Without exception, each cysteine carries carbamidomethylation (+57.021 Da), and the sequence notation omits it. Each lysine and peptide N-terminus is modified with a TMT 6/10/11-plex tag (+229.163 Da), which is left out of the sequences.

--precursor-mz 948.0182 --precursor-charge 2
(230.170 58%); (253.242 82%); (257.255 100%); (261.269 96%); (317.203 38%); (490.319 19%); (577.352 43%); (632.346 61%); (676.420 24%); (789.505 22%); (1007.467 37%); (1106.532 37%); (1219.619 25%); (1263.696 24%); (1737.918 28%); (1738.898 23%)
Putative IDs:
- SISDAGCSVIVSGGK (confidence 0.99)
Elemental formula: C74[13C]8H141N19[15N]2O27S
Theoretical neutral mass: 1894.0236 Da
Explained intensity: 54%
Bonds covered: 7 of 14
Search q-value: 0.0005
Fragment matches:
m/z 490.319: y3
m/z 577.352: y4
m/z 676.420: y5
m/z 789.505: y6
m/z 1263.696: y11
m/z 317.203: b1
m/z 632.346: b4
m/z 1007.467: b8
m/z 1106.532: b9
m/z 1219.619: b10
m/z 230.170: cleaved tag

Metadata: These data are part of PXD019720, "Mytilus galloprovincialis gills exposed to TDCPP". Species: Mytilus galloprovincialis. Experimental condition: run type: fraction series; material: gills; mixed conditions: control, solvent control (acetone) and TDCPP 10 µg/L at 7 and 28 days; extract: high pH reversed-phase peptide fraction; fraction: fraction 5. Digestion: trypsin. Instrument used: LTQ Orbitrap Elite.